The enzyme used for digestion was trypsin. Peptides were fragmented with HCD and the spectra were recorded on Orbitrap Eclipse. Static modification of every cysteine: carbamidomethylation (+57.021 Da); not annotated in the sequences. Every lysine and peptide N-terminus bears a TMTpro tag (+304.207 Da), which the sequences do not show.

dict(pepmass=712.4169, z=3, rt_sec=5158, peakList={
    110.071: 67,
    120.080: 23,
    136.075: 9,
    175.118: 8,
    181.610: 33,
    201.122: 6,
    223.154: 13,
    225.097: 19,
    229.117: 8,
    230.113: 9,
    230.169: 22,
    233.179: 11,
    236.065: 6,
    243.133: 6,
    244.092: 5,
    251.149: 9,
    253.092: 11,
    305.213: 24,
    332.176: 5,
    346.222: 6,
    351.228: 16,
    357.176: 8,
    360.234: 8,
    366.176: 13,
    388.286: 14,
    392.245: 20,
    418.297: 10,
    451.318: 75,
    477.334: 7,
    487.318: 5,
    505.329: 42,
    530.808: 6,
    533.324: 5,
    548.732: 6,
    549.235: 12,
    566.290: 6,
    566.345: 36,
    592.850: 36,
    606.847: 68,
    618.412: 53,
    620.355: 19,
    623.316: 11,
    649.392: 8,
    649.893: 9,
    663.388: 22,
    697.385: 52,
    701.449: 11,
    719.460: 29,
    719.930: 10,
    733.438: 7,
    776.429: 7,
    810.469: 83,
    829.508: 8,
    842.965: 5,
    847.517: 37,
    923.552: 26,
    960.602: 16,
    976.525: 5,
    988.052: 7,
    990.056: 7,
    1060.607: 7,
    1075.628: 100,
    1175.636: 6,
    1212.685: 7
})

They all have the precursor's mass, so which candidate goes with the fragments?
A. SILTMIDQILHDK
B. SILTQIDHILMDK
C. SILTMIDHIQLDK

(B)
Matched b and y ions by option: 7 for A, 20 for B and 7 for C.

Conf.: confident
Peak labels: H immonium (110.07); internal ID-28 (201.12); internal HI-28 (223.15); internal DH-28 (225.10); internal ID (229.12); internal TQ (230.11); internal HI (251.15); internal DH (253.09); whole tag (305.21); internal QID (357.18); internal IDH (366.18); b1 (392.25); y1 (451.32); a2 (477.33); b2-18 (487.32); b2 (505.33); y6^2+ (530.81); y2 (566.35); b8^2+ (606.85); b3 (618.41); b9^2+ (663.39); y3 (697.39); b4-18 (701.45); b4 (719.46); b10^2+ (719.93); y4 (810.47); b5-18 (829.51); b12^2+ (842.97); b5 (847.52); y5 (923.55); b6 (960.60); y6 (1060.61); b7 (1075.63); y7 (1175.64); b8 (1212.69)